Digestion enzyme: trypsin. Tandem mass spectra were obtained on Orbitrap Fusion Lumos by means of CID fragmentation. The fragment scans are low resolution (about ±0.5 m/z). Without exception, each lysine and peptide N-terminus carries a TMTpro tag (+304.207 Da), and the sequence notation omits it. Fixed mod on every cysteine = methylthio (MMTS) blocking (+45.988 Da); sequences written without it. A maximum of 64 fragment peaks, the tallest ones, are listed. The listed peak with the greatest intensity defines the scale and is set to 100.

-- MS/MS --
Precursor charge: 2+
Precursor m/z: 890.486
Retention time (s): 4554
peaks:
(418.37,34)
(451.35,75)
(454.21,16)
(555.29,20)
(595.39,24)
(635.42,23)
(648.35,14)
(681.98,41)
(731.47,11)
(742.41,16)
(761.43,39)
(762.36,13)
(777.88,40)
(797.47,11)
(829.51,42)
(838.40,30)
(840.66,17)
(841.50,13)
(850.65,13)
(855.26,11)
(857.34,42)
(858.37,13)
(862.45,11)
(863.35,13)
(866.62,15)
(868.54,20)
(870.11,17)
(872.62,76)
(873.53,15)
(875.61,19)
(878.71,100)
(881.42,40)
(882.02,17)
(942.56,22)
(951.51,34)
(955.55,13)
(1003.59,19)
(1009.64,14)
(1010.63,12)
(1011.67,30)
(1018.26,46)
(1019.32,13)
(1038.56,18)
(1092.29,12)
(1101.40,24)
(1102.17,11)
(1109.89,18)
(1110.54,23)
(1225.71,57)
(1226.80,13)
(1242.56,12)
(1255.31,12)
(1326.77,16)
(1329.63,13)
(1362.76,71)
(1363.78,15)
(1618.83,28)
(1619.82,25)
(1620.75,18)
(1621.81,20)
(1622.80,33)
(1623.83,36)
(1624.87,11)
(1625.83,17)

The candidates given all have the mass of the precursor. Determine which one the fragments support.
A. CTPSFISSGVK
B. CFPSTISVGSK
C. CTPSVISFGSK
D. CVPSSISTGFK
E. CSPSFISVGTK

Option: C; peptide: CTPSVISFGSK. For the b and y ions, the match counts are 6 for A, 6 for B, 14 for C, 4 for D and 5 for E.

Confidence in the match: 0.99
Matched peaks: 451.35 -> y1 | 454.21 -> b1 | 555.29 -> b2 | 595.39 -> y3 | 742.41 -> y4 | 829.51 -> y5 | 838.40 -> b5 | 881.42 -> precursor-H2O 2+ | 942.56 -> y6 | 951.51 -> b6 | 1038.56 -> b7 | 1225.71 -> y9 | 1226.80 -> y9 M+1 | 1242.56 -> b9 | 1326.77 -> y10 | 1329.63 -> b10